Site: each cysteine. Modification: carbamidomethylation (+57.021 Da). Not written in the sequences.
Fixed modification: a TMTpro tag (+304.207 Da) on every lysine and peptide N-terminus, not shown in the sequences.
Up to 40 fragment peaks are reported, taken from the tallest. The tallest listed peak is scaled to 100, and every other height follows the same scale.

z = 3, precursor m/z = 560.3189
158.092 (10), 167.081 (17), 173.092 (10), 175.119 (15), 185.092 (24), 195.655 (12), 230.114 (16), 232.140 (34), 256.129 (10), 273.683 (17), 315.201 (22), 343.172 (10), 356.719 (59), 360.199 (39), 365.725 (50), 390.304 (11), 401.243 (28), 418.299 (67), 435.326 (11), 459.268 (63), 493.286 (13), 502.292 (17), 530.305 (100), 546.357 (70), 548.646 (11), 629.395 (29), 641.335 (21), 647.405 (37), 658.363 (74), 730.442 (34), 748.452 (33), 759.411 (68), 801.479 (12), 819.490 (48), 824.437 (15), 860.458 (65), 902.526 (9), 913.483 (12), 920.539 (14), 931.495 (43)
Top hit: IQTTATTQAVQGR [near certain, 99%]
Modifications: only the fixed ones
Monoisotopic mass: 1677.9334 Da
Precursor error: +0.9 ppm
Share of listed intensity explained: 76%
Cleavages seen: 12 of 12
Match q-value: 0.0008
Protein: Neurobeachin (Nbea, Q9EPN1)
Observed mass: 1677.935 Da
Peak labels:
530.305,y5
658.363,y6
546.357,b2
759.411,y7
418.299,b1
860.458,y8
459.268,y4
819.490,b5
931.495,y9
360.199,y3
647.405,b3
232.140,y2
730.442,b4-H2O
748.452,b4
629.395,b3-H2O
641.335,y6-NH3
230.114,int QT
175.119,y1
920.539,b6
913.483,y9-H2O
801.479,b5-H2O
390.304,a1
343.172,y3-NH3
173.092,int TA
158.092,y1-NH3
902.526,b6-H2O

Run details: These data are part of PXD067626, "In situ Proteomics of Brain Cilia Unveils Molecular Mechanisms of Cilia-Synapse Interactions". Origin (species): Mus musculus. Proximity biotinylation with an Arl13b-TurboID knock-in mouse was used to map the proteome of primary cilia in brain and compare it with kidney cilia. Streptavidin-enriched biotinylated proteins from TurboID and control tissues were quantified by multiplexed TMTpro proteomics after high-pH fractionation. The sample: extract: streptavidin-enriched biotinylated proteins; fraction: fraction 8. The peptides result from digestion with trypsin. Dissociation method: HCD.